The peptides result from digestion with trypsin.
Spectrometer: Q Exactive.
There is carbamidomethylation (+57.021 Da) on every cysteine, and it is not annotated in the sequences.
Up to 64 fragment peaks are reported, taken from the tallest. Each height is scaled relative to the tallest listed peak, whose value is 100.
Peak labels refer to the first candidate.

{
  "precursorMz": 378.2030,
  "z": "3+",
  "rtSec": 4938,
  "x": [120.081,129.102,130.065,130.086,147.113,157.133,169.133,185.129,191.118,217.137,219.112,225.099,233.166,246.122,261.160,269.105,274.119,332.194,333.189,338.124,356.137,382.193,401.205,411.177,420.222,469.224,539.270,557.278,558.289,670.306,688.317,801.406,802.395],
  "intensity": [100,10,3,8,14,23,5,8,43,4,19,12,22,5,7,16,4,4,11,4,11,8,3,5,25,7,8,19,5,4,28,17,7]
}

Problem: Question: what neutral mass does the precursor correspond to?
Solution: Mass (neutral) 1131.587 Da, computed as (m/z − 1.00728) × 3.

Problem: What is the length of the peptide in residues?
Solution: 9 residues in total.

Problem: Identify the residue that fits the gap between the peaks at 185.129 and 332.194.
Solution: The step is 147.065; phenylalanine (F) has residue mass 147.068 and matches it.

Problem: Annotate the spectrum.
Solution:
147.113  y1
333.189  y2
420.222  y3
557.278  y4
688.317  y5
801.406  y6
401.205  y6++
185.129  b2
332.194  b3
129.102  y1-H2O
130.086  y1-NH3
539.270  y4-H2O
670.306  y5-H2O
157.133  a2
191.118  int(AF-CO)
219.112  int(AF)
225.099  int(HS)
246.122  int(SW-CO)
261.160  int(FL)
269.105  int(MH)
274.119  int(SW)
338.124  int(MHS-H2O)
356.137  int(MHS)
411.177  int(HSW)
120.081  imm F

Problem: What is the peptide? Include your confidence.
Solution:
#1 LAFLMHSWK (0.99)